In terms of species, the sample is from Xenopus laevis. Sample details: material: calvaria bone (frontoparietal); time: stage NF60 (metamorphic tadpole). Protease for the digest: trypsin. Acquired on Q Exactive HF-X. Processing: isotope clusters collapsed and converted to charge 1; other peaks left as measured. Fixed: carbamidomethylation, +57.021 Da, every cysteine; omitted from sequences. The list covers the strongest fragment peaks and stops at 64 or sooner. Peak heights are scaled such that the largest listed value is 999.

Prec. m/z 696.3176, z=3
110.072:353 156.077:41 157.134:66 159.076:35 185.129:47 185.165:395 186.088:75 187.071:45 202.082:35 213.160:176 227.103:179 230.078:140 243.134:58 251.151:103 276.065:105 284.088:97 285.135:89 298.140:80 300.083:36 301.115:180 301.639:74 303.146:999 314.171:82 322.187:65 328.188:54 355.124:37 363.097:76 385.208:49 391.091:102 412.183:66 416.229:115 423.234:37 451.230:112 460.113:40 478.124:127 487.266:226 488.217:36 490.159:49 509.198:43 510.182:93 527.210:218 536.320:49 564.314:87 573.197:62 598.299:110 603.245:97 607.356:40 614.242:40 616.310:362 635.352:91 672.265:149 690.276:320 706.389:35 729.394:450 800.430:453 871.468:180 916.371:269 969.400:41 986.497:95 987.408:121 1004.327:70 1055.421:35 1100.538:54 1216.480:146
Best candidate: IVDCDSPEANDAALEALHF [very strong]
Calculated mass: 2085.9313 Da
Error: -0.2 ppm
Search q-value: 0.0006
Peak labels:
y2: 303.15
y7: 800.43
y6: 729.39
a2: 185.17
y5: 616.31
imm H: 110.07
b6: 690.28
b8: 916.37
y4: 487.27
int. PEAND: 527.21
int. AND: 301.12
y8: 871.47
int. PE: 227.10
b2: 213.16
b6-H2O: 672.27
b11: 1216.48
int. ND: 230.08
int. DCDS: 478.12
b9: 987.41
y3: 416.23
int. EALH: 451.23
y5-H2O: 598.30
int. DC: 276.07
int. LH: 251.15
int. DCD: 391.09
b5: 603.25
y9: 986.50
y2-H2O: 285.14
int. ALE: 314.17
int. PEA: 298.14
int. CDS: 363.10
int. AN: 186.09
int. AL-CO: 157.13
int. PEAN: 412.18
int. ALH: 322.19
int. LE: 243.13
y10: 1100.54
b3: 328.19
int. AALE: 385.21
int. VDCD: 490.16
int. AL: 185.13
int. DA: 187.07
b9-H2O: 969.40
b4: 488.22
int. ND-CO: 202.08
int. DA-CO: 159.08